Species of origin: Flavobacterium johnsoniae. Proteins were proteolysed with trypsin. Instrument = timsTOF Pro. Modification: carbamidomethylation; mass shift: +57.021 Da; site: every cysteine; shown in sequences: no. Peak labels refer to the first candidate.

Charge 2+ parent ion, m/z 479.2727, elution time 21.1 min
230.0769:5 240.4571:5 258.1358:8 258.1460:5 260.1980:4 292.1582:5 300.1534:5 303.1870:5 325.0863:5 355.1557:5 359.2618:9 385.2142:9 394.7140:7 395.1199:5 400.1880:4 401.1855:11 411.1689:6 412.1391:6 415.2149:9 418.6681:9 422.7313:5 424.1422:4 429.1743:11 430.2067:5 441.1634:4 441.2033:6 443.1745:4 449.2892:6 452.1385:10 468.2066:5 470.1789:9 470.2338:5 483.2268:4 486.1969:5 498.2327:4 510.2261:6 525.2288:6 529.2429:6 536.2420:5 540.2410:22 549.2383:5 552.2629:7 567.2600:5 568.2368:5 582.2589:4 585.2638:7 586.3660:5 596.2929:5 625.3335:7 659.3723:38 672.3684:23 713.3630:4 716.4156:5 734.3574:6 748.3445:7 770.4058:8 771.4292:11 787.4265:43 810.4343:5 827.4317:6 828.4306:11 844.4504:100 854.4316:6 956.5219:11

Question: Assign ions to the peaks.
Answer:
260.1980  y2 +LK
359.2618  y3 +V
659.3723  y6 +NDA
787.4265  y7 +Q
844.4504  y8 +G
422.7313  y8++
770.4058  y7-NH3
385.2142  y7-H2O++
827.4317  y8-NH3
510.2261  b5-H2O
582.2589  b6-NH3
429.1743  int QNDA

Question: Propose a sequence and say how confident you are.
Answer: IGQNDAVLK
Confidence: secure

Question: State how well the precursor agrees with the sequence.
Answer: We calculate m/z 479.2718, so the error is +1.8 ppm.

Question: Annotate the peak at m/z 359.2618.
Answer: The signal at m/z 359.2618 corresponds to y3, namely the last 3 residues (VLK), charge 1+.